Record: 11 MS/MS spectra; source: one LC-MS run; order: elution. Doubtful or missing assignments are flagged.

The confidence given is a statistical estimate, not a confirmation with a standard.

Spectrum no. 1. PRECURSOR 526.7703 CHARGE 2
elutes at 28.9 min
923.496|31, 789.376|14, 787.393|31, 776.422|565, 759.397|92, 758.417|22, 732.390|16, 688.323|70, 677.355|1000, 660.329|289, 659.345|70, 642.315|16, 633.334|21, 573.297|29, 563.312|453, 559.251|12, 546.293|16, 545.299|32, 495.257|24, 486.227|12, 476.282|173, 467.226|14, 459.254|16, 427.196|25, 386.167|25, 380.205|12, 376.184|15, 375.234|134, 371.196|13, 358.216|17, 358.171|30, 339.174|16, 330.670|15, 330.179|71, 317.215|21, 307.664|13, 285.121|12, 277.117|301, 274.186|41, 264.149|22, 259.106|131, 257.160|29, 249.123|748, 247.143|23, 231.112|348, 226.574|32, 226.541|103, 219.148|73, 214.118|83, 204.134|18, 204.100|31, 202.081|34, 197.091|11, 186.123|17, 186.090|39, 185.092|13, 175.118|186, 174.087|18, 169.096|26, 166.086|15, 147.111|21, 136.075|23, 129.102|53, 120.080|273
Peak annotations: 175.118 is y1 +R | 274.186 is y2 +V | 375.234 is y3 +T | 476.282 is y4 +T | 563.312 is y5 +S | 677.355 is y6 +N | 776.422 is y7 +V | 923.496 is y8 +F | 277.117 is b2 +EF | 376.184 is b3 +V | 257.160 is y2-NH3 | 459.254 is y4-NH3 | 545.299 is y5-H2O | 659.345 is y6-H2O | 660.329 is y6-NH3 | 330.179 is y6-H2O(2+) | 330.670 is y6-NH3(2+) | 758.417 is y7-H2O | 759.397 is y7-NH3 | 380.205 is y7-NH3(2+) | 259.106 is b2-H2O | 358.171 is b3-H2O | 559.251 is b5-H2O | 249.123 is a2 | 174.087 is internal-NS-CO | 186.123 is internal-VN-CO | 202.081 is internal-NS | 214.118 is internal-VN | 219.148 is internal-FV-CO | 247.143 is internal-FV | 120.080 is F immonium
Possible identities:
1. EFVNSTTVR - 0.99

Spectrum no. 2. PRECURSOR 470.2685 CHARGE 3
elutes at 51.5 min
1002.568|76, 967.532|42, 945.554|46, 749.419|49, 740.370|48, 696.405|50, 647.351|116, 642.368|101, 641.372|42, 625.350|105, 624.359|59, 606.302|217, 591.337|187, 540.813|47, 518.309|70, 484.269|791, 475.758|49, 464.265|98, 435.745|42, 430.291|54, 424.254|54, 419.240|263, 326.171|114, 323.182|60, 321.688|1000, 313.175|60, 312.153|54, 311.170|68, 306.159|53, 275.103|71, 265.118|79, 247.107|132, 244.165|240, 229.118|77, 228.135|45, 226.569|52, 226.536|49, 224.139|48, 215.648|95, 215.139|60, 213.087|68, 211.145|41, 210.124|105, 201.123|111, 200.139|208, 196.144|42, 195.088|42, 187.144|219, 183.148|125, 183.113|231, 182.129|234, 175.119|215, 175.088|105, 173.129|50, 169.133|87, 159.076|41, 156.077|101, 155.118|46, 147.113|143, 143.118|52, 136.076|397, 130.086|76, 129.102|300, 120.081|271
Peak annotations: 175.119 is y1 +R | 430.291 is y3 +RV | 215.648 is y3(2+) | 642.368 is y5 +PD | 321.688 is y5(2+) | 435.745 is y7(2+) +ID | 967.532 is y8 +P | 484.269 is y8(2+) | 540.813 is y9(2+) +I | 591.337 is y10(2+) +T | 228.135 is b2 +QV | 624.359 is y5-H2O | 313.175 is y5-NH3(2+) | 740.370 is y6-NH3 | 475.758 is y8-NH3(2+) | 210.124 is b2-H2O | 311.170 is b3-H2O | 312.153 is b3-NH3 | 424.254 is b4-H2O | 749.419 is b7-H2O | 200.139 is a2 | 464.265 is p-H2O(3+) | 173.129 is internal-VT-CO | 183.113 is internal-VT-H2O | 183.148 is internal-IP-CO | 187.144 is internal-TI-CO | 201.123 is internal-VT | 211.145 is internal-IP | 213.087 is internal-DP | 215.139 is internal-TI | 229.118 is internal-ID | 326.171 is internal-PID
Possible identities:
1. QVTIPIDPDRVR - 0.99

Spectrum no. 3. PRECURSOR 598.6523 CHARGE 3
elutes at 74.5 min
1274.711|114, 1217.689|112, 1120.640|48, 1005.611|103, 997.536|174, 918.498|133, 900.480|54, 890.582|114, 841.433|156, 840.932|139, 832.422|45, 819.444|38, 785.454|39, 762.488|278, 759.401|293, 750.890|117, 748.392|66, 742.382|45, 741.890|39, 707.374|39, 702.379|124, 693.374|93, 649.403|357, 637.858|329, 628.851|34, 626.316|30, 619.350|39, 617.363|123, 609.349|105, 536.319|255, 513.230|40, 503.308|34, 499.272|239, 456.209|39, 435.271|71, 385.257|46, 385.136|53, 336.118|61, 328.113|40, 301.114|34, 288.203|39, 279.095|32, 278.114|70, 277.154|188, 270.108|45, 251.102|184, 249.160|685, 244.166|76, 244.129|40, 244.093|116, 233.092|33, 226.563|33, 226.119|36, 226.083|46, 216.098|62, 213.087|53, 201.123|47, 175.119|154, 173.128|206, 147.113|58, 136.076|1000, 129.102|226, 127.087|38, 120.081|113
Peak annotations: 175.119 is y1 +R | 288.203 is y2 +L | 435.271 is y3 +F | 536.319 is y4 +T | 649.403 is y5 +I | 762.488 is y6 +I | 890.582 is y7 +K | 1005.611 is y8 +D | 503.308 is y8(2+) | 1120.640 is y9 +D | 1217.689 is y10 +P | 609.349 is y10(2+) | 1274.711 is y11 +G | 637.858 is y11(2+) | 702.379 is y12(2+) +E | 759.401 is y13(2+) +N | 840.932 is y14(2+) +Y | 277.154 is b2 +LY | 628.851 is y11-H2O(2+) | 693.374 is y12-H2O(2+) | 750.890 is y13-NH3(2+) | 832.422 is y14-NH3(2+) | 249.160 is a2 | 213.087 is internal-PD | 216.098 is internal-NE-CO | 226.083 is internal-NE-H2O | 244.093 is internal-NE | 244.129 is internal-DK | 270.108 is internal-GPD | 278.114 is internal-YN | 301.114 is internal-NEG | 328.113 is internal-PDD | 385.136 is internal-GPDD | 456.209 is internal-PDDK | 120.081 is F immonium | 136.076 is Y immonium | 841.433 is y14(2+) isotope
Possible identities:
1. LYNEGPDDKIITFLR - 0.99

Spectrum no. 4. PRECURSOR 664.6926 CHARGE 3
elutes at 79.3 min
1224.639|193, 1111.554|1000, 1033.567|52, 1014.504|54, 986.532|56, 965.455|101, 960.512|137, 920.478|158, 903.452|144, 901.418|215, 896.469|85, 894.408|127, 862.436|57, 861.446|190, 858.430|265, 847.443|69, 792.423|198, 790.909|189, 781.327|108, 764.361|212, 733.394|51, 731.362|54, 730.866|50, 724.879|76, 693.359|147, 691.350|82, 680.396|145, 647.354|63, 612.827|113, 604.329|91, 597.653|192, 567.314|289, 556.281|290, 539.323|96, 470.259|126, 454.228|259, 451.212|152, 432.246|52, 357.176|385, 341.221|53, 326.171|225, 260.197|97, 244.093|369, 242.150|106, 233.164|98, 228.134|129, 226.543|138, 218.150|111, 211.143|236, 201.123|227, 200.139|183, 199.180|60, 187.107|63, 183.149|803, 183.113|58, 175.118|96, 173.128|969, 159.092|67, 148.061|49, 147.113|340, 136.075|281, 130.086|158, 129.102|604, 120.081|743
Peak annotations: 147.113 is y1 +K | 218.150 is y2 +A | 604.329 is y6 | 764.361 is y7 +C[Carbamidomethyl] | 901.418 is y8 +H | 451.212 is y8(2+) | 1014.504 is y9 +L | 1111.554 is y10 +P | 556.281 is y10(2+) | 1224.639 is y11 +I | 612.827 is y11(2+) | 733.394 is y13(2+) +QI | 790.909 is y14(2+) +D | 847.443 is y15(2+) +I | 597.653 is y16(3+) +P | 201.123 is b2 +SL | 129.102 is y1-H2O | 130.086 is y1-NH3 | 200.139 is y2-H2O | 724.879 is y13-NH3(2+) | 183.113 is b2-H2O | 173.128 is a2 | 326.171 is internal-PID | 357.176 is internal-IDQ | 454.228 is internal-PIDQ | 470.259 is internal-IDQI | 567.314 is internal-PIDQI | 680.396 is internal-PIDQII
Possible identities:
1. SLPIDQIIPLHC[Carbamidomethyl]SGELAK via the M+1 peak - 0.99

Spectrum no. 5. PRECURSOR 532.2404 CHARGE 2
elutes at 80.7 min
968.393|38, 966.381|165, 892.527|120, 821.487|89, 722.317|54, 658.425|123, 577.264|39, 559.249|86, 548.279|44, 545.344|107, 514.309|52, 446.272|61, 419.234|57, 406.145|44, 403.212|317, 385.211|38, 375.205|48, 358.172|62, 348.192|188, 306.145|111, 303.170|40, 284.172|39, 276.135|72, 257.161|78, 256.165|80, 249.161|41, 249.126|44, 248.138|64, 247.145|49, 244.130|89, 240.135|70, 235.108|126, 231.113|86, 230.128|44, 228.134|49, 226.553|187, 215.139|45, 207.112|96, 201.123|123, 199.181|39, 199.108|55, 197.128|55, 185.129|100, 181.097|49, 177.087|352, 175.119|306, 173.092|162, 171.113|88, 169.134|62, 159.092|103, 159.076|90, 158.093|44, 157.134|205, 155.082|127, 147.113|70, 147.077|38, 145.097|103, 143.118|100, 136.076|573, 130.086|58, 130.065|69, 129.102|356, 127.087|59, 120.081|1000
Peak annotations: 177.087 is y2 +TG | 276.135 is b2 +QF | 375.205 is b3 +V | 577.264 is b5 +SD | 159.076 is y2-H2O | 306.145 is y3-H2O | 358.172 is b3-NH3 | 559.249 is b5-H2O | 722.317 is b6-H2O | 248.138 is a2 | 120.081 is F immonium | 136.076 is Y immonium
Possible identities:
1. QFVSDYFTG - 0.95

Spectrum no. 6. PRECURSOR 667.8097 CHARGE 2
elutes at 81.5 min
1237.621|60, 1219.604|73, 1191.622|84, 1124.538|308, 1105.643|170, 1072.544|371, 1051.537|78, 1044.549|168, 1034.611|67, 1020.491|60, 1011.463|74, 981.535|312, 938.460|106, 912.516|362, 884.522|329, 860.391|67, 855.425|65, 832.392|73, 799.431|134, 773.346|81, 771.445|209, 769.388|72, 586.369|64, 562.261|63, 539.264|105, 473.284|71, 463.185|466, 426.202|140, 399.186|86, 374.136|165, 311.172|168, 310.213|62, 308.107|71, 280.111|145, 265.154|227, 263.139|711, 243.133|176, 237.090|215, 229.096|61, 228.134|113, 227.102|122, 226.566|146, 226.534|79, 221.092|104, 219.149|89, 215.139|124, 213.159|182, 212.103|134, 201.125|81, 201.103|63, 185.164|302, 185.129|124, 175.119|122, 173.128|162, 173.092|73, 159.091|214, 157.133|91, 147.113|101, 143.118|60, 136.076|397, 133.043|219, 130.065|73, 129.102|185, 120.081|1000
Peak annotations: 237.090 is y2 +M[Oxidation]A | 463.185 is y4 +PE | 773.346 is y7 +PNV | 221.092 is b2 +YG | 562.261 is b5 +LPM | 173.092 is y2-CH4SO | 399.186 is y4-CH4SO | 136.076 is Y immonium
Possible identities:
1. YGLPMPNVPEM[Oxidation]A - 0.50

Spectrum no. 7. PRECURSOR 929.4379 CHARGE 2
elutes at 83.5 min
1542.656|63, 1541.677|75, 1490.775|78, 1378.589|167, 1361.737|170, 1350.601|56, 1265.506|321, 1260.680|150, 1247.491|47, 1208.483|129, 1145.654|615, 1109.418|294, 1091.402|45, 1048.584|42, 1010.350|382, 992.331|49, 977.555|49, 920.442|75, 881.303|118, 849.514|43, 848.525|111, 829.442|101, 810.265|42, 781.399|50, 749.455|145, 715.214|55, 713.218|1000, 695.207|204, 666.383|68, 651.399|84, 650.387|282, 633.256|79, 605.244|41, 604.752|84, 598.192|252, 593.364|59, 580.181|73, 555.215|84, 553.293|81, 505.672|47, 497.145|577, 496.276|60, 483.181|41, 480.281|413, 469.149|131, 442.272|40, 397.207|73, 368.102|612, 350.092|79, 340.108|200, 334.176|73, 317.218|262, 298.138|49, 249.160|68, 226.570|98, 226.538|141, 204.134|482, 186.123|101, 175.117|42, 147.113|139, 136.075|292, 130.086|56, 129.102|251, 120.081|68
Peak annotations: 147.113 is y1 +K | 204.134 is y2 +G | 317.218 is y3 +I | 480.281 is y4 +Y | 593.364 is y5 +I | 650.387 is y6 +G | 749.455 is y7 +V | 848.525 is y8 +V | 977.555 is y9 +E | 1145.654 is y11 +PA | 1260.680 is y12 +D | 1361.737 is y13 +T | 1490.775 is y14 +E | 368.102 is b3 +C[Pyro-carbamidomethyl]SH | 497.145 is b4 +E | 598.192 is b5 +T | 713.218 is b6 +D | 810.265 is b7 +P | 881.303 is b8 +A | 1010.350 is b9 +E | 505.672 is b9(2+) | 1109.418 is b10 +V | 555.215 is b10(2+) | 1208.483 is b11 +V | 604.752 is b11(2+) | 1265.506 is b12 +G | 633.256 is b12(2+) | 1378.589 is b13 +I | 129.102 is y1-H2O | 130.086 is y1-NH3 | 186.123 is y2-H2O | 350.092 is b3-H2O | 580.181 is b5-H2O | 695.207 is b6-H2O | 992.331 is b9-H2O | 1091.402 is b10-H2O | 1247.491 is b12-H2O | 340.108 is a3 | 469.149 is a4 | 1350.601 is a13 | 920.442 is p-H2O(2+) | 298.138 is internal-PAE | 334.176 is internal-GIY | 397.207 is internal-PAEV | 483.181 is internal-HETD | 496.276 is internal-PAEVV | 136.075 is Y immonium
Possible identities:
1. C[Pyro-carbamidomethyl]SHETDPAEVVGIYIGK - 0.70

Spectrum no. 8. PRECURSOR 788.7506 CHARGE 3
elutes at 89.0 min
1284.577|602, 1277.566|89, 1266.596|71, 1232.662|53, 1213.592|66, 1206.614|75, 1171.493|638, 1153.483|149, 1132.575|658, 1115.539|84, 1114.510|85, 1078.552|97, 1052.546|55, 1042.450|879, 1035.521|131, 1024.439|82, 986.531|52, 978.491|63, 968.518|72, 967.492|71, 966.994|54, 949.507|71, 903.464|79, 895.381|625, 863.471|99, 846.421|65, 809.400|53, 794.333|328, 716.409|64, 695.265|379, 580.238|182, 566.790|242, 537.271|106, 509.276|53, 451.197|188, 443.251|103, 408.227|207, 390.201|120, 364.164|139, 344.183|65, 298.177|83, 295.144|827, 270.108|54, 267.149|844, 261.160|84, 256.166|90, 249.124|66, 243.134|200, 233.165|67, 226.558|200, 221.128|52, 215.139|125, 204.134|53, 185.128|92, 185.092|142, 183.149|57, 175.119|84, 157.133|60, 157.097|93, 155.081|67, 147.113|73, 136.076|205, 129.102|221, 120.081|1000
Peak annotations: 175.119 is y1 +R | 716.409 is y6 | 863.471 is y7 +F | 978.491 is y8 +D | 1035.521 is y9 +G | 1132.575 is y10 +P | 566.790 is y10(2+) | 443.251 is b8(2+) | 986.531 is b9 +T | 1232.662 is b11 +FV | 1115.539 is y10-NH3 | 233.165 is b4-H2O(2+) | 968.518 is b9-H2O | 270.108 is internal-PGD | 120.081 is F immonium
Possible identities:
1. LKQLGMDVTFVPGDFNTLVNR - 0.90

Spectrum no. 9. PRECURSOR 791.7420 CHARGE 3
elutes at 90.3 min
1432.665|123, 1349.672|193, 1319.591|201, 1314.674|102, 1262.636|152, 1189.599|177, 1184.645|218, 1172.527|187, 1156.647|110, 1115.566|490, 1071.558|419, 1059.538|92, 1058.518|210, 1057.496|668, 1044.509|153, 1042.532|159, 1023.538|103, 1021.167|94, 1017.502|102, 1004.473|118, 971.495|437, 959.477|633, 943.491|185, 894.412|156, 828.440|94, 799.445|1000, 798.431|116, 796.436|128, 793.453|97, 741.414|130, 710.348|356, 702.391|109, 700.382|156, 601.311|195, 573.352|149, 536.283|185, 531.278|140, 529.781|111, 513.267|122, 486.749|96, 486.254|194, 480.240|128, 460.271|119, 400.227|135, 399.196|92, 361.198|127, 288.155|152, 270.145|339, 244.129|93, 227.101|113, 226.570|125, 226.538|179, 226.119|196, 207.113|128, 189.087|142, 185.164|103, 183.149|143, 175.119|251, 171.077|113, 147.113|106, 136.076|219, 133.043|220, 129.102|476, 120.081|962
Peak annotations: 175.119 is y1 +R | 361.198 is y2 +W | 460.271 is y3 +V | 573.352 is y4 +L | 702.391 is y5 +E | 799.445 is y6 +P | 400.227 is y6(2+) | 959.477 is y7 +C[Carbamidomethyl] | 480.240 is y7(2+) | 529.781 is y8(2+) +V | 1115.566 is y9 +G | 1262.636 is y10 +F | 1349.672 is y11 +S | 244.129 is b2 +DK | 531.278 is b5 +SVT | 741.414 is b7 +PI | 798.431 is b8 +G | 1023.538 is b10 +PQ | 1314.674 is b13 +SFG | 226.119 is b2-H2O | 227.101 is b2-NH3 | 513.267 is b5-H2O | 270.145 is internal-SVT-H2O | 288.155 is internal-SVT | 120.081 is F immonium | 133.043 is C(cam) immonium
Possible identities:
1. DKSVTPIGPQSFGVC[Carbamidomethyl]PELVWR via the M+1 peak - 0.99

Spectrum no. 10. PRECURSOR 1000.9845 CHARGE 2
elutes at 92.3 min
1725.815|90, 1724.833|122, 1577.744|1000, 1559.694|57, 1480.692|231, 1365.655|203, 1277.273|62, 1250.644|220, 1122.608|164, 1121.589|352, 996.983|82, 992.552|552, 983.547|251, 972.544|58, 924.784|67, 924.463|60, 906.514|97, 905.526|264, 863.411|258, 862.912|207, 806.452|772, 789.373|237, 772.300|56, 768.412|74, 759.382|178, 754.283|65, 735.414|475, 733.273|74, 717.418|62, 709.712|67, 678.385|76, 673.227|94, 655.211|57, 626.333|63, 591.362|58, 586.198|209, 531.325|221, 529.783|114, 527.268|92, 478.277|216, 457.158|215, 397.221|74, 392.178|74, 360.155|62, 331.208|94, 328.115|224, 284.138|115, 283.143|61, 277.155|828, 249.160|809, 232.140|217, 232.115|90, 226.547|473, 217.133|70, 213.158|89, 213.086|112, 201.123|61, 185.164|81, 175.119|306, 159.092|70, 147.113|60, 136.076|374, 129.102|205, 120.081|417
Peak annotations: 175.119 is y1 +R | 232.140 is y2 +G | 331.208 is y3 +V | 478.277 is y4 +F | 591.362 is y5 +I | 678.385 is y6 +S | 735.414 is y7 +G | 806.452 is y8 +A | 905.526 is y9 +V | 992.552 is y10 +S | 1121.589 is y11 +E | 1250.644 is y12 +E | 1365.655 is y13 +D | 1480.692 is y14 +D | 1577.744 is y15 +P | 789.373 is y15(2+) | 1724.833 is y16 +F | 862.912 is y16(2+) | 277.155 is b2 +IY | 249.160 is a2 | 201.123 is internal-SI | 213.086 is internal-PD | 328.115 is internal-PDD | 360.155 is internal-FPD | 457.158 is internal-PDDE | 586.198 is internal-PDDEE | 673.227 is internal-PDDEES | 120.081 is F immonium | 136.076 is Y immonium | 863.411 is y16(2+) isotope
Possible identities:
1. IYFPDDEESVAGSIFVGR - 0.99

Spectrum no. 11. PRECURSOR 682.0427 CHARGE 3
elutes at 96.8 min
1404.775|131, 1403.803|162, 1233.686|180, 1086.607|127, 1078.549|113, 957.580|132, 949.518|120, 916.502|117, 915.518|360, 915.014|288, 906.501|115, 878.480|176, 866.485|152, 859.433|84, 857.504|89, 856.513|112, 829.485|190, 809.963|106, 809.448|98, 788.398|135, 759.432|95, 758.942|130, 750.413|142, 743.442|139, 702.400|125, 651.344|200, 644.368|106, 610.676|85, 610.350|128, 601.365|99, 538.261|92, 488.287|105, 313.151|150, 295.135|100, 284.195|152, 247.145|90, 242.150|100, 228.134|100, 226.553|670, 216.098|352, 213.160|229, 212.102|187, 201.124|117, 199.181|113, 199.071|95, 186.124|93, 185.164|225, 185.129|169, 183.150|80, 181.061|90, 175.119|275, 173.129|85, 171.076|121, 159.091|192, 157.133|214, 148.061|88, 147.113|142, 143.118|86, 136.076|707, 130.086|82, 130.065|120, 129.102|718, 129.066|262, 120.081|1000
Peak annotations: 175.119 is y1 +R | 488.287 is y4 +EIA | 601.365 is y5 +L | 829.485 is y7 +DI | 957.580 is y8 +K | 1086.607 is y9 +E | 1233.686 is y10 +F | 1403.803 is y12 +GL | 702.400 is y12(2+) | 758.942 is y13(2+) +L | 866.485 is y15(2+) +NT | 915.014 is y16(2+) +P | 216.098 is b2 +TN | 313.151 is b3 +P | 906.501 is y16-NH3(2+) | 199.071 is b2-NH3 | 295.135 is b3-H2O | 284.195 is internal-LGL | 120.081 is F immonium | 915.518 is y16(2+) isotope
Possible identities:
1. TNPNTLGLFEKDILEIAR - 0.99

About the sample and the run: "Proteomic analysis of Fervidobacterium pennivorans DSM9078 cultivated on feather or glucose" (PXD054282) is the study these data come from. Organism: Fervidobacterium pennivorans DSM 9078. Sample details: strain: DSM 9078; genome: CP003260. The peptides result from digestion with trypsin. Instrument = Orbitrap Exploris 480.